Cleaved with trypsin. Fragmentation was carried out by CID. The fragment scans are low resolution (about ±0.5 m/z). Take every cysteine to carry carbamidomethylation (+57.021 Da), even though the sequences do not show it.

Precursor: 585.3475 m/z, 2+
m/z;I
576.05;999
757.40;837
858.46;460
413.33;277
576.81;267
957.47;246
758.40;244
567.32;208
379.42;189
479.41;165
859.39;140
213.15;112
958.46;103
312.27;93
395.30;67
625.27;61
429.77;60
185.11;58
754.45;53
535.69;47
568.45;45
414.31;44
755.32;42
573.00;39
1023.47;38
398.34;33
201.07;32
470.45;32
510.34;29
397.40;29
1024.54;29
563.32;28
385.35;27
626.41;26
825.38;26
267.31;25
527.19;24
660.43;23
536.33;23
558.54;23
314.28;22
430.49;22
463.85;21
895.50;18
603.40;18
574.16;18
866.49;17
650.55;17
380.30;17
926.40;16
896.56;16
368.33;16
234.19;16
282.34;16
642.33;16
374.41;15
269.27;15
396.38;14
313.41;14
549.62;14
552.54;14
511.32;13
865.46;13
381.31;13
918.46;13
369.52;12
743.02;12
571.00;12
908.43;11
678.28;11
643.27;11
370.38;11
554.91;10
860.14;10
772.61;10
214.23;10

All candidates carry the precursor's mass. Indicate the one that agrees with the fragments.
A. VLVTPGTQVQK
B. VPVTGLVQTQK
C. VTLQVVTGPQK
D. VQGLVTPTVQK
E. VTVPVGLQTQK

A. Matches among the b and y ions: 17 for A, 6 for B, 5 for C, 6 for D and 5 for E.

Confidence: almost certain
Assignments: y6 = 660.43 | y7 +P = 757.40 | y7^2 = 379.42 | y8 +T = 858.46 | y8^2 = 429.77 | y9 +V = 957.47 | y9^2 = 479.41 | b2 +VL = 213.15 | b3 +V = 312.27 | b4 +T = 413.33 | b5 +P = 510.34 | b6 +G = 567.32 | b10 = 1023.47 | b4-H2O = 395.30 | a2 = 185.11 | a4 = 385.35 | prec-H2O^2 = 576.05 | b4-H2O+i = 396.38 | b4+i = 414.31 | b5+i = 511.32 | b6+i = 568.45 | y7+i = 758.40 | y8+i = 859.39 | y9+i = 958.46 | b10+i = 1024.54